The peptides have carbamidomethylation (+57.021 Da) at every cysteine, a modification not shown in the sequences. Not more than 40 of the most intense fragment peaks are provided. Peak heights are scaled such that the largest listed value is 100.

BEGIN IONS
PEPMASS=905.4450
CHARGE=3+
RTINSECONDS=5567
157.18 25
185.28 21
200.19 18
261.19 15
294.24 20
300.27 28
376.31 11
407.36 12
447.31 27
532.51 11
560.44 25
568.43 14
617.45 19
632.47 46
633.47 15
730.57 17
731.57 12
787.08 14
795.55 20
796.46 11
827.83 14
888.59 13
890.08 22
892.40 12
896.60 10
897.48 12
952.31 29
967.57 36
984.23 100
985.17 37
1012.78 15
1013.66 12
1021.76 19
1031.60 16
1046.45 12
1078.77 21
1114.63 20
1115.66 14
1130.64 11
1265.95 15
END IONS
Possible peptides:
#1 ALDFILGW[Oxidation]HLDTTTFGDYPQIM[Oxidation]K (50%)
#2 ALDFILGWH[Oxidation]LDTTTFGDYPQIM[Oxidation]K (15%)
#3 anything else (35%)
Labelled peaks, assuming the first: 157.18 = a2, 185.28 = b2, 294.24 = y2, 300.27 = b3, 407.36 = y3, 447.31 = b4, 560.44 = b5, 632.47 = y5, 633.47 = y5 M+1, 730.57 = b7, 795.55 = y6, 796.46 = y6 M+1, 892.40 = y15(2+) or y7-H2O, 967.57 = y8, 984.23 = y16-H2O(2+), 1012.78 = y17-H2O(2+), 1021.76 = y17(2+), 1114.63 = y9, 1115.66 = y9 M+1, 1265.95 = y21(2+)

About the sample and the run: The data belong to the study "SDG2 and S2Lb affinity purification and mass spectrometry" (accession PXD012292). The sample comes from Arabidopsis thaliana. Recorded for this sample: material: seedlings; time: 10 days old. Enzymatic digestion was performed using trypsin. Recorded on Orbitrap Fusion. Low-resolution MS/MS; allow 0.5 m/z on fragment masses.